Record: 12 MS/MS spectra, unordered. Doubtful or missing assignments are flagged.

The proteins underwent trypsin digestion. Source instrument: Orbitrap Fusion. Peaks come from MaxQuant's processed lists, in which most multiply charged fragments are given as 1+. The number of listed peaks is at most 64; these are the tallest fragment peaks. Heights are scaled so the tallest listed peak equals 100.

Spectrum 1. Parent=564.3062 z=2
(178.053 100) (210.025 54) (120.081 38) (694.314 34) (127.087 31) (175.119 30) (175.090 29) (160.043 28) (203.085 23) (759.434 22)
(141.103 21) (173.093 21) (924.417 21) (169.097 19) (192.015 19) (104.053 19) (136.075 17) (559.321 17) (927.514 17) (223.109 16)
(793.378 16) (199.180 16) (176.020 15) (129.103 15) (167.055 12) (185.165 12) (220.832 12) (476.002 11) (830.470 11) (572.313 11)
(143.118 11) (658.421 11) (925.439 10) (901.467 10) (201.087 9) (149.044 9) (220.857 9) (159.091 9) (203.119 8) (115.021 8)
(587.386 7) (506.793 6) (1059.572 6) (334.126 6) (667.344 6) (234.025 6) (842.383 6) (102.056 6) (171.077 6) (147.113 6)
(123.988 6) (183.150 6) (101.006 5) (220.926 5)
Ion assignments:
175.119 → y1+
559.321 → y5+
759.434 → y7+
830.470 → y8+
201.087 → b2+
173.093 → a2+
102.056 → immonium E
Ranked matches: {"AEPASLAALER": "highly likely"}
Monoisotopic mass: 1126.5982 Da
Matched intensity: 13%
Bond coverage: 5 of 10

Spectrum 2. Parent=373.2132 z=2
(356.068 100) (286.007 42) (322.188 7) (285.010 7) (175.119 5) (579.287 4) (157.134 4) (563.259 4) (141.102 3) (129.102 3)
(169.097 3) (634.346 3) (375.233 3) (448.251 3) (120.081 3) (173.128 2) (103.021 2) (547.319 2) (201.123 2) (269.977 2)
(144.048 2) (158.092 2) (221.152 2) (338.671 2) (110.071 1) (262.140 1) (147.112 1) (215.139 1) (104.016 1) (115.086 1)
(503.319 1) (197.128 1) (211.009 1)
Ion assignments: no assignments
Ranked matches: no peptide assigned

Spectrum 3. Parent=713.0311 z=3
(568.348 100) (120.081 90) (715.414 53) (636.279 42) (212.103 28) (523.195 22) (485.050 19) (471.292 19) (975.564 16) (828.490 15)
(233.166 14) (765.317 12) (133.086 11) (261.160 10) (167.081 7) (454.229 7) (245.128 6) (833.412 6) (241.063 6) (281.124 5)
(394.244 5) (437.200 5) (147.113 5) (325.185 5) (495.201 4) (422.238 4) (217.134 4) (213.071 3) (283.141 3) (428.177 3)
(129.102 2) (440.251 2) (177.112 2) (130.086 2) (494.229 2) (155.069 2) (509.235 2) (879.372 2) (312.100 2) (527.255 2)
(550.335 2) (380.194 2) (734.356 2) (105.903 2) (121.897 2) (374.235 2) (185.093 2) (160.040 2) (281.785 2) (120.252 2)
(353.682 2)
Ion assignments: no assignments
Ranked matches: unknown

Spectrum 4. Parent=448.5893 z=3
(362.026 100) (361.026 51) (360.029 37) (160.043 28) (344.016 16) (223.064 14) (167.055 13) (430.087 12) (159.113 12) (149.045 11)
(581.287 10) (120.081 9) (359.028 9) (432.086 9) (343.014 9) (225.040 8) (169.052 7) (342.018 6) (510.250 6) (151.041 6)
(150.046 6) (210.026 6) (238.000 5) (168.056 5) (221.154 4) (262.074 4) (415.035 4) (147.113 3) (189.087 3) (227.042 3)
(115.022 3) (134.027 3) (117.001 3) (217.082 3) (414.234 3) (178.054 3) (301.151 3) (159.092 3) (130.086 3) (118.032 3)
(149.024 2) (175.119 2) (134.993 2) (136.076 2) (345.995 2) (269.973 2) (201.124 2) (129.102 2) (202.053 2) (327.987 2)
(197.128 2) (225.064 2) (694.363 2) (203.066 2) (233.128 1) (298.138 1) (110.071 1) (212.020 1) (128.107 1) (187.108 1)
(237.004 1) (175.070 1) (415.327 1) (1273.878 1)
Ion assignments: no assignments
Ranked matches: unidentified

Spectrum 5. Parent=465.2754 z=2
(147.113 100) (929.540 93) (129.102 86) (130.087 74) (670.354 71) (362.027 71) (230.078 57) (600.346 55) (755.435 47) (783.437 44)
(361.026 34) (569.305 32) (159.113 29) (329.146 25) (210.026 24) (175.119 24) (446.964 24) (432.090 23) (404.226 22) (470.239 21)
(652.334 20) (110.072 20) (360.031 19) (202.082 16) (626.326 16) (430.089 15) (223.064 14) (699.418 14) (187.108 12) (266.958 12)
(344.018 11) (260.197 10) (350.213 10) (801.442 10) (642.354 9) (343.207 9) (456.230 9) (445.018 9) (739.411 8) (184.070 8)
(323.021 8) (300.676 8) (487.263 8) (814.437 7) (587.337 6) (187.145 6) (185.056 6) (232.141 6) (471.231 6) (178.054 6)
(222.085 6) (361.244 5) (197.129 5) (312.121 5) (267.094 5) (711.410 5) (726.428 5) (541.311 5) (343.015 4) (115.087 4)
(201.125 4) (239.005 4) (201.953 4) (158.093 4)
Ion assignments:
147.113 → y1+
260.197 → y2+
361.244 → y3+
587.337 → y5+
187.108 → b2+
343.207 → b3+
569.305 → b5+
670.354 → b6+
783.437 → b7+
129.102 → y1-H2O+
130.087 → y1-NH3+
159.113 → a2+
541.311 → a5+
642.354 → a6+
929.540 → p+
Ranked matches: {"SVRPETLK": "more likely than not"}

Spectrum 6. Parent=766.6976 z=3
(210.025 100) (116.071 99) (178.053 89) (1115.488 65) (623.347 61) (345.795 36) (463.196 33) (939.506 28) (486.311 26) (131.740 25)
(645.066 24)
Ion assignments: no assignments
Ranked matches: unidentified

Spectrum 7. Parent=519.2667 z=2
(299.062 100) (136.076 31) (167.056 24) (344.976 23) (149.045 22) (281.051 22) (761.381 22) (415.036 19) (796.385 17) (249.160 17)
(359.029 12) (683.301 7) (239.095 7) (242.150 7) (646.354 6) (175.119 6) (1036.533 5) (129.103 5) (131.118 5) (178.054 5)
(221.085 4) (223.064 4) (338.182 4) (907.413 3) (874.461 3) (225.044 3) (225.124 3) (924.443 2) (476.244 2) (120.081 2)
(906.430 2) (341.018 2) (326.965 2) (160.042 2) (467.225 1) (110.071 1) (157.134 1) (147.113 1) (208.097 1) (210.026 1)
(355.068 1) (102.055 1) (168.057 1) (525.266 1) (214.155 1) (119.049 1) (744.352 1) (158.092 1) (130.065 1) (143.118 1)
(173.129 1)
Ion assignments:
175.119 → y1+
338.182 → y2+
467.225 → y3+
683.301 → y5+
796.385 → y6+
924.443 → y7+
242.150 → b2+
158.092 → y1-NH3+
906.430 → y7-H2O+
907.413 → y7-NH3+
225.124 → b2-NH3+
214.155 → a2+
102.055 → immonium E
136.076 → immonium Y
Ranked matches: {"IQLSEEYR": "highly likely"}
Monoisotopic mass: 1036.5189 Da
Matched intensity: 21%
Bond coverage: 6 of 7

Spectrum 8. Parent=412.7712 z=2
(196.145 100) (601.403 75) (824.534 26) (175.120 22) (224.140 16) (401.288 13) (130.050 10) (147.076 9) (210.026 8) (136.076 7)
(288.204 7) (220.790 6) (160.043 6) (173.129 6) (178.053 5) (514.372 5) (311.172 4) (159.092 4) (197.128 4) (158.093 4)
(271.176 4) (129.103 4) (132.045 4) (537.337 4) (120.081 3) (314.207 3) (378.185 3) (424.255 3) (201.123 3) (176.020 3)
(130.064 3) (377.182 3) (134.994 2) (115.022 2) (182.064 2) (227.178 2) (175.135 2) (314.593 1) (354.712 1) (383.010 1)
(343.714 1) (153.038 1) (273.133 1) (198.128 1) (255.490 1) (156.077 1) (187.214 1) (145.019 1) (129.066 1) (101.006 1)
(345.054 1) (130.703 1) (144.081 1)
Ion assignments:
175.120 → y1+
288.204 → y2+
401.288 → y3+
514.372 → y4+
311.172 → b4+
424.255 → b5+
537.337 → b6+
158.093 → y1-NH3+
271.176 → y2-NH3+
824.534 → p+
Ranked matches: {"APAAILLR": "about even"}

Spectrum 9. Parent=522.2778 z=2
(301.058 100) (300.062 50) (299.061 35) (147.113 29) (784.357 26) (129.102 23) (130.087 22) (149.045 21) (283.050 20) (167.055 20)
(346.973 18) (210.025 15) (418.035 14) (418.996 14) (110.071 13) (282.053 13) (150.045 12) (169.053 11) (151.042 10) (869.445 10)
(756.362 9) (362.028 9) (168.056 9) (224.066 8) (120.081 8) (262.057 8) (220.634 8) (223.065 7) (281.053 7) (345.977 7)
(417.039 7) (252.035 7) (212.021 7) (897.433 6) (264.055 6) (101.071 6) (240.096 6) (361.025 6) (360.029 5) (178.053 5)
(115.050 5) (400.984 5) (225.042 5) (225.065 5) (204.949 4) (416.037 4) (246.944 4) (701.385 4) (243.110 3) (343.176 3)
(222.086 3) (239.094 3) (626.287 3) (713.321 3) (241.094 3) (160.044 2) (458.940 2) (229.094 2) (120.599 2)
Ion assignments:
147.113 → y1+
701.385 → y7+
343.176 → b3+
626.287 → b6+
713.321 → b7+
784.357 → b8+
897.433 → b9+
129.102 → y1-H2O+
130.087 → y1-NH3+
756.362 → a8+
869.445 → a9+
Ranked matches: {"GERPGESAIK": "more likely than not"}

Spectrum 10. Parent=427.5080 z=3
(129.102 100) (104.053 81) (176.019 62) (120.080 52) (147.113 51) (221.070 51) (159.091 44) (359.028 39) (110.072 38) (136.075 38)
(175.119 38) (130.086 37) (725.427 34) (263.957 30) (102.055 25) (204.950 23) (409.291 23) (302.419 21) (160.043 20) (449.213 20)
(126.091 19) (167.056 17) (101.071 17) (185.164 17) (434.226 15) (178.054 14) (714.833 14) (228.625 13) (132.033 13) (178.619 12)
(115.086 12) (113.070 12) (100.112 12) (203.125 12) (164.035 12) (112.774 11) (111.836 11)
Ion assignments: no assignments
Ranked matches: unassigned

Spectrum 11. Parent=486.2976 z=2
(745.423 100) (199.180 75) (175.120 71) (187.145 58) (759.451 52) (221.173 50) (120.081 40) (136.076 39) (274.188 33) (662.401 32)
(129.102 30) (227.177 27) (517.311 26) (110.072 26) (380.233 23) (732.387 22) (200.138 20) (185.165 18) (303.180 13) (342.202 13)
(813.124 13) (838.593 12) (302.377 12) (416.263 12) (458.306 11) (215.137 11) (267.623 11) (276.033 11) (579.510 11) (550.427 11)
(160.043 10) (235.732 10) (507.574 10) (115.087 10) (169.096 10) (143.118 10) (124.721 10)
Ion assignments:
175.120 → y1+
303.180 → y3+
416.263 → y4+
517.311 → y5+
745.423 → y7+
227.177 → b2+
342.202 → b3+
199.180 → a2+
Ranked matches: {"LLDLTLAGR": "highly likely"}
Monoisotopic mass: 970.5811 Da
Matched intensity: 35%
Bond coverage: 6 of 8

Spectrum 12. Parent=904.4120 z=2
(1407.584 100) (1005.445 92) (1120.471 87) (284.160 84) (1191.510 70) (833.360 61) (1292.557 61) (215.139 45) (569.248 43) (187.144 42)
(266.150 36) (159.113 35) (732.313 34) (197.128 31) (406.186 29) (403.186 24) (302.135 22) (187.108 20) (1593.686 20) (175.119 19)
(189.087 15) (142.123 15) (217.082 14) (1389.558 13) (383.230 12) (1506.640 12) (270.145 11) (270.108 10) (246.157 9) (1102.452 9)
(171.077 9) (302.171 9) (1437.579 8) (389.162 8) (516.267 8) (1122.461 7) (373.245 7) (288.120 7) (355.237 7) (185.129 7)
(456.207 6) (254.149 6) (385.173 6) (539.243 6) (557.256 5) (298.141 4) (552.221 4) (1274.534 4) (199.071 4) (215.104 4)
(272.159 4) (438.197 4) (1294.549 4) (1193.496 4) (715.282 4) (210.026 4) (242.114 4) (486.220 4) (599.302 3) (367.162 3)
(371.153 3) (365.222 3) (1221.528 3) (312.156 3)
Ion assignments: no assignments
Ranked matches: no reliable match